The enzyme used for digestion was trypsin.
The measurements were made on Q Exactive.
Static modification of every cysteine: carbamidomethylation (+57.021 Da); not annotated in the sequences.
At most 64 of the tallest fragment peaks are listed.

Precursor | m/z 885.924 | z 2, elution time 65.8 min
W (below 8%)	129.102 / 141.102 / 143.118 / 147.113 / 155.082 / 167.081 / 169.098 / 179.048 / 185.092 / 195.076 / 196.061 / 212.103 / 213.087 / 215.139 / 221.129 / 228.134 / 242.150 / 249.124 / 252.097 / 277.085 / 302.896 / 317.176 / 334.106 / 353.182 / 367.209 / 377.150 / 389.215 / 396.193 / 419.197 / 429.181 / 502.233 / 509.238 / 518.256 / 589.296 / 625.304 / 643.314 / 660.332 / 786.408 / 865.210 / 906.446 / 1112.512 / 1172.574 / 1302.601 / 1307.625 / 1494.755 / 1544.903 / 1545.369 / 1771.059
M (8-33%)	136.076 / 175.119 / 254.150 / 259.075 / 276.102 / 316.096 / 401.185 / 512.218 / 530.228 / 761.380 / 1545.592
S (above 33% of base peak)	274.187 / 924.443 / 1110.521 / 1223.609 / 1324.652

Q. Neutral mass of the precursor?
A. 1769.833 Da, i.e. (m/z − 1.00728) × 2.

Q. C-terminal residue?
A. Residue: arginine (R).

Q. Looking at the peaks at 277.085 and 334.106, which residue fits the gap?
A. The gap amounts to 57.021; the matching residue is glycine (G) at residue mass 57.021.

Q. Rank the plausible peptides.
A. EM[+15.9949]GLTIWYTAAEDVR
Est. probability: 99%
Alternatives: nothing close

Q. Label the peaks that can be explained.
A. y9 = 1110.521, y8 = 924.443, y11 = 1324.652, y10 = 1223.609, y2 = 274.187, b3-18 = 316.096, y7 = 761.380, b5-18 = 530.228, b2-18 = 259.075, y1 = 175.119, immonium Y = 136.076, y6 = 660.332, y13 = 1494.755, b3 = 334.106, b2 = 277.085, y5 = 589.296, y3 = 389.215, y11-17 = 1307.625, LT internal = 215.139, b6-18 = 643.314, b2-64 = 213.087, b4-18 = 429.181, y4 = 518.256, M[+15.9949]GLT internal = 419.197

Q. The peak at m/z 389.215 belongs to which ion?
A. Ion: y3. m/z: 389.215. Corresponds to the last 3 residues (DVR), charge 1+.

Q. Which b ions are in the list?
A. b2 and b3.

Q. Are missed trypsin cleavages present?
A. Count: 0.

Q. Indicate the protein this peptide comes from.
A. Uncharacterized protein (FUT82_09835, A0A0B7GVI6, Treponema phagedenis), residues 156 to 170.